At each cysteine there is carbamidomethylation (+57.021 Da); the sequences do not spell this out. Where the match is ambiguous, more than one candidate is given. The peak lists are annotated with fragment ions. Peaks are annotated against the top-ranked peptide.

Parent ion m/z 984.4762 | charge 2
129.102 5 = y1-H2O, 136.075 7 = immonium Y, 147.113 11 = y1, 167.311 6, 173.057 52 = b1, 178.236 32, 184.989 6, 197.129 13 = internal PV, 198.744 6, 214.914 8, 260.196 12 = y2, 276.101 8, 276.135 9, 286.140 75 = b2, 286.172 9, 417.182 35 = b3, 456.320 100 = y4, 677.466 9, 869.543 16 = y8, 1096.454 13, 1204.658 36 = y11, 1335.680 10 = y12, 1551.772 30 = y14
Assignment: (+43.01)-ELMSEMGYDGDKIPVIK, good, 90%
Modified residues: carbamylation on the N-terminus
Chemical formula: C85H138N20O29S2
Mass error: -0.1 ppm
Matched intensity: 79%
Backbone bonds with an ion: 9 of 16
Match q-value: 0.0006
Protein match: Elongation factor Tu (LOC113491704, A0A7E5V8K9)
Residues: 202-218
Species: Trichoplusia ni
Residues the ladder does not order: S4-E5, G7-D9, G10-I13, P14-V15

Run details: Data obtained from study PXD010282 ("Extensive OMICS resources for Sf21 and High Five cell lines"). Organisms in this study: Spodoptera frugiperda and Trichoplusia ni. Sample details: strain: High Five; material: cells; extract: tryptic peptides, high pH reversed-phase prefractionated; method: MaxQuant Andromeda peak list, HCD FTMS. The protease used was trypsin. Fragment peaks have been charge-reduced to 1+ wherever their charge could be determined.